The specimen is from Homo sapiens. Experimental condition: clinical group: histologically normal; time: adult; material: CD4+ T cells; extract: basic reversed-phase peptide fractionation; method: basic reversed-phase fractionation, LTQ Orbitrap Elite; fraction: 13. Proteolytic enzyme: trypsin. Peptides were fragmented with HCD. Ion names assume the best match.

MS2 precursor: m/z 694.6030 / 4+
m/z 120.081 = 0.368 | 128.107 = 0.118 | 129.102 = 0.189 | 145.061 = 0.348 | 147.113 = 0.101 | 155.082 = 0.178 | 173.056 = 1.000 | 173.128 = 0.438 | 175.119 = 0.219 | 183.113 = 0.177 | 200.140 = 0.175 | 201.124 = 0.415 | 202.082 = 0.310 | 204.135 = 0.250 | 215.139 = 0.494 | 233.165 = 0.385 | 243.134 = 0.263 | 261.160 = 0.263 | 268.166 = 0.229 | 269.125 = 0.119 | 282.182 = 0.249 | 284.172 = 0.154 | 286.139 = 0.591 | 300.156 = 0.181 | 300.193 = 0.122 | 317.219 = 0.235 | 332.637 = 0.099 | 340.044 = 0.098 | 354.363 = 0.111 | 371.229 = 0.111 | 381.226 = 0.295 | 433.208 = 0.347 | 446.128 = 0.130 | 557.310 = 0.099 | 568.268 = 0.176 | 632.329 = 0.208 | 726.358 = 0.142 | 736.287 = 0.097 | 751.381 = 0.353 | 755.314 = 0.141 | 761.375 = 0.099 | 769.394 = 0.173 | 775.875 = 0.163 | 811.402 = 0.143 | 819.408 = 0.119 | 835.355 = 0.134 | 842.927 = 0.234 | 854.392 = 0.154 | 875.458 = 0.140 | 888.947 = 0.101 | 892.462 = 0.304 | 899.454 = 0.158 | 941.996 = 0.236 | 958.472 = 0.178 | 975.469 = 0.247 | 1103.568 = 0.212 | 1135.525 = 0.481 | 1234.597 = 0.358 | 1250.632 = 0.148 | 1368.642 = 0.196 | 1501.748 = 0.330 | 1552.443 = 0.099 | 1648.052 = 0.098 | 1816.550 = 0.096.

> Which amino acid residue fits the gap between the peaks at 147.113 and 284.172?
Gap of 137.059 observed, consistent with residue mass 137.059 for histidine (H).

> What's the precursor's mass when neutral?
Applying (m/z − 1.00728) × 4 yields 2774.383 Da.

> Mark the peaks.
y1 147.113
y2 284.172
y3 381.226
y5 632.329
y6 761.375
y9 1135.525
y9^2+ 568.268
y10 1234.597
y13 1501.748
y13^2+ 751.381
y17^2+ 958.472
b1 173.056
b2 286.139
b3 433.208
y1-H2O 129.102
a1 145.061
internal PGI 268.166
internal NPG 269.125
internal GIVT 371.229
Imm-F 120.081

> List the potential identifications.
1) [Carbamyl]-EIFISNITQANPGIVTC[Carbamidomethyl]LENHPHK (prob. 99%)

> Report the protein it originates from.
Ubiquitin-like modifier-activating enzyme 6 (UBA6, A0AVT1), residues 215 to 238.

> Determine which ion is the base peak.
What appears at m/z 173.056 is b1, namely the first residue (E), charge 1+.